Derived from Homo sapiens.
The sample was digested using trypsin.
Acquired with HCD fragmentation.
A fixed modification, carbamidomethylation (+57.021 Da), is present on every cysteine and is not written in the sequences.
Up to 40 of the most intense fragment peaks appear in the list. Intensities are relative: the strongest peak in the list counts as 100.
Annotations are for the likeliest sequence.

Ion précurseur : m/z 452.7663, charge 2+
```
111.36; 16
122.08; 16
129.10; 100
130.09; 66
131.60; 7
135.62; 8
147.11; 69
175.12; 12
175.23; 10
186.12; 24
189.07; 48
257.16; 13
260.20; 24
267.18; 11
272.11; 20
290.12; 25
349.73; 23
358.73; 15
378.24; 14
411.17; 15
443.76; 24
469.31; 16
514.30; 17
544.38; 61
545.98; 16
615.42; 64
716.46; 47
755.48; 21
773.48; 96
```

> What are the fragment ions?
- y1, 147.11
- y2, 260.20
- y5, 544.38
- y6, 615.42
- y7, 716.46
- y7²⁺, 358.73
- y8, 773.48
- b2, 189.07
- b3, 290.12
- y1-H2O, 129.10
- y1-NH3, 130.09
- y7-H2O²⁺, 349.73
- y8-H2O, 755.48
- y8-H2O²⁺, 378.24
- b3-H2O, 272.11
- precursor-H2O²⁺, 443.76
- internal GK, 186.12
- internal AGK, 257.16

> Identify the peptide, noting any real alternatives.
MGTAGKVIK
Estimated probability: 99%
Next best: none close

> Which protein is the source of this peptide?
All-trans-retinol dehydrogenase [NAD(+)] ADH7 (ADH7, P40394), residues 13 to 21.

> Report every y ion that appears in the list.
y1, y2, y5, y6, y7 and y8.

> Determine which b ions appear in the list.
b2 and b3.

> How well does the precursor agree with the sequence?
Computed m/z 452.7679, giving -3.5 ppm error.